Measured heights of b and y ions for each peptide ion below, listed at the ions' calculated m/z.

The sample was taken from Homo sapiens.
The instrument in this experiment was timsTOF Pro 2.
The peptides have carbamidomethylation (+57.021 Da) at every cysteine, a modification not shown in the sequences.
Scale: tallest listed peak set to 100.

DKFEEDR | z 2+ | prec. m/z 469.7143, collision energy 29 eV
244.129	14	b2
290.146	15	y2
391.198	6	b3
419.188	13	y3
520.240	8	b4
548.231	49	y4
649.283	7	b5
695.299	100	y5
764.310	12	b6

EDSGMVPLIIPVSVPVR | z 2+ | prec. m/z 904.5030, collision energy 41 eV
371.240	37	y3
520.171	63	b5
619.239	100	b6
656.409	51	y6
753.462	24	y7
942.460	28	b9
1189.767	30	y11

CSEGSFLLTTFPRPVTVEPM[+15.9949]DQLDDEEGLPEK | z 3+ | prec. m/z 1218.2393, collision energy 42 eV
373.208	54	y3
521.166	81	b5
781.319	63	b7
880.880	100	y15 2+
894.403	60	b8
916.426	58	y8
1011.504	73	b18 2+
1096.498	58	b10
1144.537	29	y10
1279.110	54	y22 2+

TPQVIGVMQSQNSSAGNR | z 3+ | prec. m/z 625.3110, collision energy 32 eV
346.183	23	y3
417.197	31	y8 2+
417.220	32	y4
426.235	33	b4
504.252	85	y5
539.319	58	b5
591.284	68	y6
596.340	31	b6
695.409	54	b7
705.327	100	y7
826.449	52	b8
833.386	22	y8
920.418	58	y9
954.508	49	b9
1041.540	14	b10
1169.598	13	b11
1179.517	21	y11

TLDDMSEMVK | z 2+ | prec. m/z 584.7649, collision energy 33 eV
215.139	100	b2
445.193	74	b4
593.296	62	y5
724.337	67	y6
839.364	67	y7
954.391	58	y8
1067.475	51	y9

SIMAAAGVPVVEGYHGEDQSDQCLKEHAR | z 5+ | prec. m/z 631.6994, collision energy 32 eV
320.680	65	y5 2+
383.215	76	y3
474.238	21	b5
512.258	53	y4
521.267	73	y8 2+
545.275	44	b6
602.297	57	b7
640.353	82	y5
701.365	53	b8
743.839	19	y12 2+
753.437	47	y6
836.871	100	y14 2+
913.467	59	y7
1079.964	66	y18 2+
1227.559	67	y21 2+

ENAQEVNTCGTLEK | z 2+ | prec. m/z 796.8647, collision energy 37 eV
572.231	63	b5
671.299	53	b6
707.339	100	y6
808.387	99	y7
886.390	56	b8
922.430	46	y8
1021.498	14	y9
1150.541	22	y10
1349.637	55	y12

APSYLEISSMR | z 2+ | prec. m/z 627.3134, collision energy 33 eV
256.129	8	b3
306.159	6	y2
393.191	8	y3
419.193	14	b4
480.223	45	y4
532.277	26	b5
593.308	58	y5
661.319	14	b6
722.350	100	y6
774.403	10	b7
835.434	37	y7
861.435	7	b8
998.498	21	y8
1079.508	6	b10
1085.530	56	y9
1182.582	6	y10